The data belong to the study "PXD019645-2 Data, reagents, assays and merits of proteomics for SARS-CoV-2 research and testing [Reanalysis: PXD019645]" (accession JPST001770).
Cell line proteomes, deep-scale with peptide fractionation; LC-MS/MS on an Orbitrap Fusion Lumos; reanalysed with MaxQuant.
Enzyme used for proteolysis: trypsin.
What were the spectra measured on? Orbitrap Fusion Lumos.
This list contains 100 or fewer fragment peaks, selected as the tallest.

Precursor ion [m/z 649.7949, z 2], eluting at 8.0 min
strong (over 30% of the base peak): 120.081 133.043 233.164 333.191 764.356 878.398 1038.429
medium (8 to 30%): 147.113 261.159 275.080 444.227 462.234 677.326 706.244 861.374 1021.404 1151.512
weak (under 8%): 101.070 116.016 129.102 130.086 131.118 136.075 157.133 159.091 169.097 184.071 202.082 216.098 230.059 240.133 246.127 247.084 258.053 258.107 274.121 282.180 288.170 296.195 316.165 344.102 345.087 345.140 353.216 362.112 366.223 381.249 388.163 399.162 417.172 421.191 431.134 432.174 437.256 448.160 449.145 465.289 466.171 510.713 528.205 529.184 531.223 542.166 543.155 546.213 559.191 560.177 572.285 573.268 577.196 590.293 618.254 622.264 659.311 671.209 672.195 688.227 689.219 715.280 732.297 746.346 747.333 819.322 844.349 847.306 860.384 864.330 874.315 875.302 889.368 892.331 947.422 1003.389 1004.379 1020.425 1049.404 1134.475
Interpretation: FLC(+57.02)NSSQEWK
Reliability: 99%
Formula: C57H83N15O18S | Monoisotopic mass: 1297.5761 Da | Matched intensity: 84% | Bonds covered: 9 of 9 | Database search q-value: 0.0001
Assigned peaks:
y1: 147.113
y2: 333.191
y3: 462.234
y4: 590.293
y5: 677.326
y6: 764.356
y7: 878.398
y8: 1038.429
y9: 1151.512
b2: 261.159
b3: 421.191
b5: 622.264
y1-H2O: 129.102
y1-NH3: 130.086
y2-NH3: 316.165
y3-H2O: 444.227
y4-H2O: 572.285
y4-NH3: 573.268
y5-H2O: 659.311
y6-H2O: 746.346
y6-NH3: 747.333
y7-H2O: 860.384
y7-NH3: 861.374
y8-H2O: 1020.425
y8-NH3: 1021.404
y8-H2O²⁺: 510.713
b9-H2O: 1134.475
a2: 233.164
internal NS-H2O: 184.071
internal NS: 202.082
internal SQ: 216.098
internal LC(+57.02)-CO: 246.127
internal C(+57.02)N-CO: 247.084
internal QE: 258.107
internal LC(+57.02): 274.121
internal C(+57.02)N: 275.080
internal C(+57.02)NS-H2O: 344.102
internal SQE: 345.140
internal C(+57.02)NS: 362.112
internal LC(+57.02)N: 388.163
internal NSSQ: 417.172
internal SSQE: 432.174
internal C(+57.02)NSS: 449.145
internal SQEW: 531.223
Imm-Q: 101.070
Imm-F: 120.081
Imm-C(cam): 133.043
Imm-W: 159.091